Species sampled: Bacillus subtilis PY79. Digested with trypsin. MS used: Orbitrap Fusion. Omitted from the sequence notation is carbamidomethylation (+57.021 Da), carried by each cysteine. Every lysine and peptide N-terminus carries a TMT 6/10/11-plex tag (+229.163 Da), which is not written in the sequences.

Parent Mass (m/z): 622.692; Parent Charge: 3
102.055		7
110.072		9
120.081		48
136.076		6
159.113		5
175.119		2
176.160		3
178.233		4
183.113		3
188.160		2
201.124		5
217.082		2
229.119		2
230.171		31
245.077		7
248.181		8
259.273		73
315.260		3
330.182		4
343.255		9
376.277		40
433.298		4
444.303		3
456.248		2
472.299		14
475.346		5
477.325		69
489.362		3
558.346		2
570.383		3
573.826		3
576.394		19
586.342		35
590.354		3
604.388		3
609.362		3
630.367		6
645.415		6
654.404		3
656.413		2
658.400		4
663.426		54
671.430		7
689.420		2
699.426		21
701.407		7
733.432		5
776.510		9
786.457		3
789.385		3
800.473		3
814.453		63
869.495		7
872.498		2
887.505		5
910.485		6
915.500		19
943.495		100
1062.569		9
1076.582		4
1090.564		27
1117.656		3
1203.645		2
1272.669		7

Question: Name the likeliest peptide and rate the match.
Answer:
1. LENIDEFLSVTK (99%)

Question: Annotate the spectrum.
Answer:
102.055,immonium E
120.081,immonium F
183.113,internal LS-H2O
201.124,internal LS
217.082,internal DE-CO
229.119,internal ID
230.171,whole tag
245.077,internal DE
315.260,a1
343.255,b1
376.277,y1
444.303,a2
472.299,b2
477.325,y2
558.346,a3
576.394,y3
586.342,b3
645.415,y4-H2O
663.426,y4
671.430,a4
699.426,b4
776.510,y5
786.457,a5
814.453,b5
915.500,a6
943.495,b6
1062.569,a7
1090.564,b7
1203.645,b8
1272.669,b9-H2O

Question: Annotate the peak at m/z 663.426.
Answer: What appears at m/z 663.426 is y4, namely the last 4 residues (SVTK), charge 1+.